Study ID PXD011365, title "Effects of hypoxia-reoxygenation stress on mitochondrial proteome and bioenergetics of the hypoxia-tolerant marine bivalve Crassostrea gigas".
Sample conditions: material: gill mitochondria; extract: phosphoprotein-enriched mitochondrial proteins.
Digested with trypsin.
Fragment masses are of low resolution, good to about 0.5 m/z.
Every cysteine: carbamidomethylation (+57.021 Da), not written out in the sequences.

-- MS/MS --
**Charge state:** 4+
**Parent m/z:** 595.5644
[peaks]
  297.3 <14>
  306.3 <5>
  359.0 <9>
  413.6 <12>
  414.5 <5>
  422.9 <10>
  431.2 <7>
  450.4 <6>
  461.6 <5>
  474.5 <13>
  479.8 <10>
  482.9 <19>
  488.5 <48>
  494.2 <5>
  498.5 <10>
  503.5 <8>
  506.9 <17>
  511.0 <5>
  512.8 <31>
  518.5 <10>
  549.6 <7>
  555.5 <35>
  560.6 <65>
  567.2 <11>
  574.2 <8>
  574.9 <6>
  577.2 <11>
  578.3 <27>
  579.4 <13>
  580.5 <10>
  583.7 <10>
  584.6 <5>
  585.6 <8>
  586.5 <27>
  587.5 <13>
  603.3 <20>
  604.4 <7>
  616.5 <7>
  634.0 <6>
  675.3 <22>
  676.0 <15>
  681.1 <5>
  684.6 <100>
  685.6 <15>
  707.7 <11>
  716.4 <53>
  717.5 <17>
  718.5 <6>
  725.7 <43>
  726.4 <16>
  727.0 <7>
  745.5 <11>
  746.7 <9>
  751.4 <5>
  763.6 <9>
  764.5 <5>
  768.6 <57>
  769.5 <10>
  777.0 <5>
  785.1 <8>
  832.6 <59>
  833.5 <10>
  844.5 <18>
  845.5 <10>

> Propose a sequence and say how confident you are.
AAVIHGSDLRDMTPAQIDEVLK
Est. probability: 99%
Not ruled out: none close

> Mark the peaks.
y7(2+) or b12(3+)	422.9
y4	488.5
b10(2+)	511.0
b15(3+)	512.8
b16(3+)	555.5
y5	603.3
y5 M+1	604.4
b12(2+)	634.0
b13(2+)	684.6
y6	716.4
y6 M+1	717.5
b8	751.4
b15(2+)	768.6
b16(2+)	832.6
y7	844.5
y7 M+1	845.5